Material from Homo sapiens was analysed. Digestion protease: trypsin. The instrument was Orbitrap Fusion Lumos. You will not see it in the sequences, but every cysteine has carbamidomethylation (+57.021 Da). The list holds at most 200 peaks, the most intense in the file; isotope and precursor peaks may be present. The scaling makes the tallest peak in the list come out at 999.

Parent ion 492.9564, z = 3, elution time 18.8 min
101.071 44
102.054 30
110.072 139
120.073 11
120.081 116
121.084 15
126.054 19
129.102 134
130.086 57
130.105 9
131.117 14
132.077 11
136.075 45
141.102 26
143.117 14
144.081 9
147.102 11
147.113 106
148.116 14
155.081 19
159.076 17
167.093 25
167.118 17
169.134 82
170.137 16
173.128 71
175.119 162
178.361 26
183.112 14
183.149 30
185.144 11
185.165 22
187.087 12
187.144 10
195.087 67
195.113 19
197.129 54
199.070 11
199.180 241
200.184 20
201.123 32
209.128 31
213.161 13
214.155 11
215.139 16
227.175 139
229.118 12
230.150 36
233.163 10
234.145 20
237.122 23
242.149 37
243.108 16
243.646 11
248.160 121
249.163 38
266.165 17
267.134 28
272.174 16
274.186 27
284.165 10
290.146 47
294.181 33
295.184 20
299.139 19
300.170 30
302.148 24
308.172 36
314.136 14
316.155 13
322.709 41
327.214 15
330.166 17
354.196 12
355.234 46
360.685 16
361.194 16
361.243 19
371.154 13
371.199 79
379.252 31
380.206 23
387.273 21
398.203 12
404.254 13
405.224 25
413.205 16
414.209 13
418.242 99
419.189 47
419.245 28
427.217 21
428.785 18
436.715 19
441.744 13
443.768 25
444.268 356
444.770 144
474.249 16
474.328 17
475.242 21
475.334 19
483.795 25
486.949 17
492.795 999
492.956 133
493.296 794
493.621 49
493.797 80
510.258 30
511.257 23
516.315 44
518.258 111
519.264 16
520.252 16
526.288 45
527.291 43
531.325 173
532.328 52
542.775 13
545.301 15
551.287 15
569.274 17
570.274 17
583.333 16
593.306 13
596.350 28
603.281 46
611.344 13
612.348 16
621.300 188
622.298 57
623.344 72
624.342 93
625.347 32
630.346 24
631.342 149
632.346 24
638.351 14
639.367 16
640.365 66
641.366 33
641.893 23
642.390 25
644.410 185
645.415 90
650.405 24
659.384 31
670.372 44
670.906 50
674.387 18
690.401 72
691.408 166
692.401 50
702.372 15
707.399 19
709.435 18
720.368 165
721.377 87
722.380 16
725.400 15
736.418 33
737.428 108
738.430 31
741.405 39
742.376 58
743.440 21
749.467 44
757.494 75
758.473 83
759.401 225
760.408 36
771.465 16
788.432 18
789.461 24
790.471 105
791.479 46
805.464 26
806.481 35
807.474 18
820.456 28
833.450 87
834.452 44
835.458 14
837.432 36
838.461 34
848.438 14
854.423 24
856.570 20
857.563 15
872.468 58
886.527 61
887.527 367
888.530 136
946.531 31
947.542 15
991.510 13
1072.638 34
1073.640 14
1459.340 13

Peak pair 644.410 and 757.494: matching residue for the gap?
The residue mass of leucine or isoleucine (L/I) is 113.084, which matches the gap of 113.084.

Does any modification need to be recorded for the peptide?
None.

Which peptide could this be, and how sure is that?
HGPISEVLLIKDR (99%)

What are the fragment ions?
102.054 immonium E
110.072 immonium H
167.093 a(2)
175.119 y(1)
195.087 b(2)
266.165 y(4)^2+
290.146 y(2)
302.148 b(6)-H2O^2+
322.709 y(5)^2+
330.166 int. ISE
360.685 b(7)^2+
379.252 y(6)^2+
405.224 b(4)
418.242 y(3)
419.245 y(3) M+1
427.217 int. PISE
428.785 y(7)^2+
474.249 b(5)-H2O
486.949 p-H2O^3+
492.956 p^3+
526.288 int. PISEV
531.325 y(4)
532.328 y(4) M+1
593.306 a(6)
603.281 b(6)-H2O
621.300 b(6)
622.298 b(6) M+1
639.367 int. PISEVL
641.893 y(11)^2+
642.390 y(11)^2+ M+1
644.410 y(5)
645.415 y(5) M+1
720.368 b(7)
721.377 b(7) M+1
722.380 b(7) M+2
757.494 y(6)
833.450 b(8)
834.452 b(8) M+1
835.458 b(8) M+2
856.570 y(7)
946.531 b(9)
947.542 b(9) M+1
1072.638 y(9)
1073.640 y(9) M+1

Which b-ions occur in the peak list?
b2, b4, b6, b7, b8 and b9.

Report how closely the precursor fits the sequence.
The theoretical m/z is 492.9559, which gives an error of +0.9 ppm.

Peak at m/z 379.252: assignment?
The peak at m/z 379.252 is the ion y(6)^2+, which here means the last 6 residues (LLIKDR), charge 2+.